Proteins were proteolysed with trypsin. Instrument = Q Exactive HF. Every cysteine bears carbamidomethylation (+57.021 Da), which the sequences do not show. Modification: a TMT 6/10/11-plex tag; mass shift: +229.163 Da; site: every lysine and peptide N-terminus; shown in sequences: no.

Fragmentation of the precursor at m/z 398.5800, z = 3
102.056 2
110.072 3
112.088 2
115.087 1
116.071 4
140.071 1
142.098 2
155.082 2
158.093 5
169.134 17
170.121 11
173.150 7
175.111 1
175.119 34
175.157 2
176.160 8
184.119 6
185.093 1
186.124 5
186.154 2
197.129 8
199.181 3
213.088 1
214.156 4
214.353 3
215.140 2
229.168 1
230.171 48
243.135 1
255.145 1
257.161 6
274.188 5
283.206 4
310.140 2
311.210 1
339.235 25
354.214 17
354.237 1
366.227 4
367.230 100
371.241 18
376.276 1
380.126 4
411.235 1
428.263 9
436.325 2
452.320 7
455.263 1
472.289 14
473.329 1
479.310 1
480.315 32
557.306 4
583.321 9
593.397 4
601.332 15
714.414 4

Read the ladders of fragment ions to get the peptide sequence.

From precursor m/z 398.5800 and charge 3+, the neutral mass comes to 1192.718 Da.

Take water plus a proton (19.018) as the start and read the y series from the C-terminus:
y1 175.119: +156.101 = R
y2 274.188: +99.069 = V
y3 371.241: +97.053 = P
y4 472.289: +101.048 = T
y5 601.332: +129.043 = E
y6 714.414: +113.082 = L/I
Delta mass, final y ion to intact peptide (MH+): 479.31 = a gap consistent with H + L/I, after taking off the terminal +229.16

In the b series, reading runs from the N-terminus and begins at a proton (1.007):
b1 367.230: +366.223 = H with the terminal +229.16
b2 480.315: +113.085 = L/I
b3 593.397: +113.082 = L/I

Answer: the peptide is HLIETPVR, with calculated mass 1192.713 Da. Caveat: nothing in these steps tells L from I.

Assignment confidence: 99%
Ions assigned: y1 (175.119), y2 (274.188), y3 (371.241), y3++ (186.124), y4 (472.289), y5 (601.332), y6 (714.414), b1 (367.230), b1++ (184.119), b2 (480.315), b3 (593.397), y1-NH3 (158.093), y2-NH3 (257.161), y3-NH3 (354.214), y4-NH3 (455.263), y5-H2O (583.321), a1 (339.235), a2 (452.320), internal-PV-CO (169.134), internal-PV (197.129), internal-IE-CO (215.140), internal-IE (243.135), E immonium (102.056), H immonium (110.072), R-NH3 immonium (112.088), tag ion (230.171)